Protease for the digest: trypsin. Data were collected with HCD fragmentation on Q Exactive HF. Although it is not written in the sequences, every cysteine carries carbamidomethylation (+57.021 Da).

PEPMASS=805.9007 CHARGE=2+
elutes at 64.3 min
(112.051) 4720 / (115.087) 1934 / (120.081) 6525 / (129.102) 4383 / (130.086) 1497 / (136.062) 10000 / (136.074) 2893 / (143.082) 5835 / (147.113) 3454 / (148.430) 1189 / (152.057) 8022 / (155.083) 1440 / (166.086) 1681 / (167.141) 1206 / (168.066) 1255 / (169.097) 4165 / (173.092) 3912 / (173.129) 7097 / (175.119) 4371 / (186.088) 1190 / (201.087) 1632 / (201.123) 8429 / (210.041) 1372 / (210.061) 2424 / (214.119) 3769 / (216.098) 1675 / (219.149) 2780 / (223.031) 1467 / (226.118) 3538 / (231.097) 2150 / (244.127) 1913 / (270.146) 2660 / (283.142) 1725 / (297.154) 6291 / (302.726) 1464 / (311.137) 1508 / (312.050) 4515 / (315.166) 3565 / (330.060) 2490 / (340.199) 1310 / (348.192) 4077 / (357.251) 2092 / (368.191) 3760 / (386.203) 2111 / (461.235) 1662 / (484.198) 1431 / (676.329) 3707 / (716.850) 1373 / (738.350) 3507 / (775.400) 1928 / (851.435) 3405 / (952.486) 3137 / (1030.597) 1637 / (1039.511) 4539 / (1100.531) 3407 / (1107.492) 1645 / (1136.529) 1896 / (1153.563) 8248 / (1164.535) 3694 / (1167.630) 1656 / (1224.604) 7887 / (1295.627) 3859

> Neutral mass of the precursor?
By the relation M = (m/z − 1.00728) × 2, M is 1609.787 Da.

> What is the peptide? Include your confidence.
- TVFVGGM(ox)QVNTNEAK (prob. 95%)

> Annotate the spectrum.
120.08 (immonium F); 129.10 (y1-H2O); 130.09 (y1-NH3); 147.11 (y1); 173.13 (a2); 201.12 (b2); 348.19 (b3); 461.24 (y4); 676.33 (y6); 775.40 (y7); 1100.53 (y11-CH4SO); 1107.49 (y10); 1164.54 (y11)
Probable co-eluting peptide: AAATAANSTINSTFNR, 2+, precursor 805.40. Ions: 143.08 (b2); 175.12 (y1); 214.12 (b3); 315.17 (b4); 386.20 (b5); 738.35 (y6); 851.44 (y7); 952.49 (y8); 1039.51 (y9); 1153.56 (y10); 1224.60 (y11); 1295.63 (y12)